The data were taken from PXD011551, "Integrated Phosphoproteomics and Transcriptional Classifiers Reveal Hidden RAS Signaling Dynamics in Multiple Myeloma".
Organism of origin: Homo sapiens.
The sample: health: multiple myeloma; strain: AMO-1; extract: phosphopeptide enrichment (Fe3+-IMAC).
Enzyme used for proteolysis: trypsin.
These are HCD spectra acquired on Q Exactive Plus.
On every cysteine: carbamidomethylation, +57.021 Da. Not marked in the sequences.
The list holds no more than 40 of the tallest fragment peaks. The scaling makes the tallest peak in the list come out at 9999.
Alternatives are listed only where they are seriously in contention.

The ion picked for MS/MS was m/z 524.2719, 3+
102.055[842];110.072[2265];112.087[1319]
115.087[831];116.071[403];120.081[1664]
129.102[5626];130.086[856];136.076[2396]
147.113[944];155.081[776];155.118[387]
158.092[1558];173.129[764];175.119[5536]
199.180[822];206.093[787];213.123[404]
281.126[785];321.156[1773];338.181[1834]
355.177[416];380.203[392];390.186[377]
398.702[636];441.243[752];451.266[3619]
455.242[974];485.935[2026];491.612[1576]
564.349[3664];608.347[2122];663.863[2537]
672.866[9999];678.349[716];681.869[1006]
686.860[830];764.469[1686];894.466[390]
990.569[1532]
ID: KES(ph)RPESIIIYR
ID confidence: secure
PTMs: phosphorylation on S3
Elemental formula: C66H112N19O23P
Calculated mass: 1569.7916 Da
Explained intensity: 61%
Bonds covered: 6 of 11
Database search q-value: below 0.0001
Protein: Transmembrane protein 169 (TMEM169, Q96HH4)
Protein positions: 45-56
Organism: Homo sapiens
Measured neutral mass: 1569.794 Da
Marked peaks: 175.119 -> y1+; 338.181 -> y2+; 451.266 -> y3+; 564.349 -> y4+; 764.469 -> y6+; 990.569 -> y8+; 158.092 -> y1-NH3+; 321.156 -> y2-NH3+; 608.347 -> y10-H3PO4++; 672.866 -> y11-H3PO4++; 398.702 -> b7-H3PO4++; 455.242 -> b8-H3PO4++; 491.612 -> p-H3PO4+++; 102.055 -> Imm-E; 112.087 -> Imm-R-NH3; 136.076 -> Imm-Y